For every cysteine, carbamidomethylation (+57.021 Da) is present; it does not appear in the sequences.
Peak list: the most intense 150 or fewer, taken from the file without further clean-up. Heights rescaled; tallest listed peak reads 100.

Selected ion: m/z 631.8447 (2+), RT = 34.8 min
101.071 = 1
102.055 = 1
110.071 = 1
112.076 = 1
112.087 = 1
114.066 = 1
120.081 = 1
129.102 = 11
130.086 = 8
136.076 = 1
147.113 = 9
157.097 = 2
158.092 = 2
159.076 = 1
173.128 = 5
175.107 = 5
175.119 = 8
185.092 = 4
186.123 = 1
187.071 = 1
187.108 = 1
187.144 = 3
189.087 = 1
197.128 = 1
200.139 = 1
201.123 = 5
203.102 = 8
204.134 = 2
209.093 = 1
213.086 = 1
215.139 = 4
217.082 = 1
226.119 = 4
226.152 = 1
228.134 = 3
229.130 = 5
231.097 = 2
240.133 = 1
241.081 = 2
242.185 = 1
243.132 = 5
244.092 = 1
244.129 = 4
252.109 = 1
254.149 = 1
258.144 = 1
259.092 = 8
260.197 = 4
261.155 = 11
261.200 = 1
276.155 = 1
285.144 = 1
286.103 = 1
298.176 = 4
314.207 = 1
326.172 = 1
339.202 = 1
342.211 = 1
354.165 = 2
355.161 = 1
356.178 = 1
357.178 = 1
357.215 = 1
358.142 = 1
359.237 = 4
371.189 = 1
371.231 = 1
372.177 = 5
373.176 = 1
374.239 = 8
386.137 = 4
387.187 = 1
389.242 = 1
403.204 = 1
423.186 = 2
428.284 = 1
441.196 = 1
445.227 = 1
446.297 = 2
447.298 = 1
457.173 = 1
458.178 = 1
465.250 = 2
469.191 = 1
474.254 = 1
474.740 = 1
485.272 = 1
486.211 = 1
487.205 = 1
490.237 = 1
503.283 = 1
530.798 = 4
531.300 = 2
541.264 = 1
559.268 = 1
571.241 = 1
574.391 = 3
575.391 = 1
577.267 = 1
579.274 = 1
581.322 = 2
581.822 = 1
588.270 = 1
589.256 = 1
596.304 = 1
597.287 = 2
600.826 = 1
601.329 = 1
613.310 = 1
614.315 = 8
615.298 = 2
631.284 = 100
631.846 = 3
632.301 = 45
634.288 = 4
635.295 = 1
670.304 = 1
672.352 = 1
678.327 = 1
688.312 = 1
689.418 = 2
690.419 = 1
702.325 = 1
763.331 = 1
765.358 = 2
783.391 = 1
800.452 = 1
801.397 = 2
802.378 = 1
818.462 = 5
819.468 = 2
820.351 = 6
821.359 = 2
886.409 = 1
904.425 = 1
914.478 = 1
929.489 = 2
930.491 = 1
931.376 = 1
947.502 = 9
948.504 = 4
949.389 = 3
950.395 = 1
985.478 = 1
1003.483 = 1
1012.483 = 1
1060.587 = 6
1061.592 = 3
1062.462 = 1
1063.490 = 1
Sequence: TTIEEDKSVLK
How sure: 99%
PTMs: none; Formula: C54H95N13O21; Calculated monoisotopic mass: 1261.6765 Da; Intensity explained: 28%; Protein: Actin-histidine N-methyltransferase (SETD3, Q86TU7); Residues: 443-453; Taxon: Homo sapiens; Residues the ladder does not order: none
Marked peaks: 147.113 y1, 260.197 y2, 446.297 y4, 574.391 y5, 689.418 y6, 818.462 y7, 947.502 y8, 474.254 y8^2, 1060.587 y9, 530.798 y9^2, 581.322 y10^2, 203.102 b2, 445.227 b4, 904.425 b8, 129.102 y1-H2O, 130.086 y1-NH3, 242.185 y2-H2O, 428.284 y4-H2O, 800.452 y7-H2O, 929.489 y8-H2O, 465.250 y8-H2O^2, 185.092 b2-H2O, 298.176 b3-H2O, 886.409 b8-H2O, 985.478 b9-H2O, 175.107 a2, 631.846 prec^2, 354.165 internal-IEE-H2O, 372.177 internal-IEE, 487.205 internal-IEED, 102.055 Imm-E, 261.200 y2+i, 373.176 internal-IEE+i, 447.298 y4+i, 531.300 y9^2+i, 575.391 y5+i, 581.822 y10^2+i, 690.419 y6+i, 819.468 y7+i, 930.491 y8-H2O+i, 948.504 y8+i, 1061.592 y9+i
Another precursor seems to contribute: SLLEGEGSSGGGGR (2+, m/z 631.80): 175.119 y1, 201.123 b2, 314.207 b3, 403.204 y5, 490.237 y6, 577.267 y7, 634.288 y8, 763.331 y9, 820.351 y10

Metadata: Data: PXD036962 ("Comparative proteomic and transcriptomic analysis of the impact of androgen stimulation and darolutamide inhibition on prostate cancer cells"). Sample species: Homo sapiens. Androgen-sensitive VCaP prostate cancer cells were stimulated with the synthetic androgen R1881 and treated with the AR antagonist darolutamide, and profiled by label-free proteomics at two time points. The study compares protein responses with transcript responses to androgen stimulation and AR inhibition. Conditions of this sample: strain: VCaP; material: prostate cancer cell line. Enzymatic digestion was performed using trypsin. Mass spectrometer Q Exactive Plus, fragmentation HCD.